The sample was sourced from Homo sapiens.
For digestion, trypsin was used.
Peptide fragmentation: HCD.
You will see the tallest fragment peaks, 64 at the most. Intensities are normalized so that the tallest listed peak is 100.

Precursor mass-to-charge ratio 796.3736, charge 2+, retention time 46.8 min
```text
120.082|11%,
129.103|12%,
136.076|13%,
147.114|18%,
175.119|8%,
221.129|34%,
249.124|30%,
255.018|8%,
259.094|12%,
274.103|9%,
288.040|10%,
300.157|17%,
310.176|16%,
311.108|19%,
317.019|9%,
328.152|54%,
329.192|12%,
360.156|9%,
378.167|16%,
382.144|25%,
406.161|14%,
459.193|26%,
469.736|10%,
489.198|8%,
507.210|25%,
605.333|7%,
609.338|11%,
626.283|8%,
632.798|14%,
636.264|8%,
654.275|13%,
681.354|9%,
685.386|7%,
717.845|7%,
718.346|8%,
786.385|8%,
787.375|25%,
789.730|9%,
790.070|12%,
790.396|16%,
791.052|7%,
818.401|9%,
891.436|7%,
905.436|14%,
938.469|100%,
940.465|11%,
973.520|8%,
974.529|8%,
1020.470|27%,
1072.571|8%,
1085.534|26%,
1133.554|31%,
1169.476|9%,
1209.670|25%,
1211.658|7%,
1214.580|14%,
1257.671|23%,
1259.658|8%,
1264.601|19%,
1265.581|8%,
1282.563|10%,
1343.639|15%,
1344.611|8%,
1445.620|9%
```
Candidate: TFEEFPMTPTTYK
Probability: 0.99
Molecular formula: C74H106N14O23S | Matched intensity: 47% | Bond coverage: 6 of 12 | Source protein: Vascular endothelial growth factor receptor 3 (FLT4, P35916) | Protein positions: 1254-1266 | Protein's organism: Homo sapiens | Observed mass: 1590.733 Da | Residues the ladder does not order: T1-F2, P6-T11
Annotated peaks: 120.082 -> imm(F) | 129.103 -> y1-H2O | 136.076 -> imm(Y) | 147.114 -> y1 | 221.129 -> a2 | 249.124 -> b2 | 259.094 -> int(EE) | 300.157 -> int(TPT) | 310.176 -> y2 | 360.156 -> b3-H2O | 378.167 -> b3 | 406.161 -> int(FEE) | 469.736 -> y8++ | 489.198 -> b4-H2O | 507.210 -> b4 | 626.283 -> a5 | 636.264 -> b5-H2O | 654.275 -> b5 | 787.375 -> p-H2O++ | 938.469 -> y8 | 1085.534 -> y9 | 1214.580 -> y10 | 1282.563 -> b11 | 1343.639 -> y11 | 1445.620 -> b12